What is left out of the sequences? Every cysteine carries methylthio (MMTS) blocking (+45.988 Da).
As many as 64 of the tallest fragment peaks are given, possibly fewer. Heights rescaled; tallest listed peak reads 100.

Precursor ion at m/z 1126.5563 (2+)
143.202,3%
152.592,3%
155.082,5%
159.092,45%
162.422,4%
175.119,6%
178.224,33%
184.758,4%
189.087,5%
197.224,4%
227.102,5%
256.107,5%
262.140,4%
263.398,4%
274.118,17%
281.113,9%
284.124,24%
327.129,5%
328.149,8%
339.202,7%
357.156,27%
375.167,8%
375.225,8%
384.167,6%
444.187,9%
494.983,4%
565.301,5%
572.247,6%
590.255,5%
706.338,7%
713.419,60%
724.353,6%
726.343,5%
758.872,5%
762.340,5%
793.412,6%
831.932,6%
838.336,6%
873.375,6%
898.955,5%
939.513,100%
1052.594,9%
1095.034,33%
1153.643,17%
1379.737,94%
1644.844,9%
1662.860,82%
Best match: TSWSQPGEPETLPEPLQLDK (near certain)
Theoretical neutral mass: 2251.1008 Da
Precursor mass error: -1.2 ppm
Protein: Retinoic acid-induced protein 1 (Rai1, Q61818)
Position in protein: 639-658
Taxon: Mus musculus
Order taken from the database: T1-S2, S4-Q5, P6-E8, P9-E10, P13-E14, P15-Q17, D19-K20
What each peak is:
mz,ion
155.08,int(PG)
159.09,immonium W
189.09,b2
227.10,int(EP)
256.11,int(SW-H2O)
262.14,y2
274.12,int(SW)
284.12,int(PGE)
328.15,int(PET)
339.20,int(PLQ)
357.16,b3-H2O
375.17,b3
375.23,y3
444.19,b4-H2O
565.30,int(PEPLQ)
572.25,b5-H2O
590.26,b5
713.42,y6
831.93,y15^2
873.38,b8
939.51,y8
1052.59,y9
1153.64,y10
1379.74,y12
1644.84,y15-H2O
1662.86,y15

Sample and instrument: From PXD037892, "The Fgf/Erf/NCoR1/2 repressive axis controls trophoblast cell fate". The biological source of the sample is Mus musculus. Sample details: strain: TSGFP trophoblast stem cell line; material: trophoblast stem cells; genotype: Tbl1x-3xFlag overexpression; treatment: PD0325901; dose: 3 µM; extract: anti-FLAG co-immunoprecipitation of nuclear extract, on-bead digest; method: Orbitrap Fusion Lumos. The protease here was trypsin. Which fragmentation method? HCD.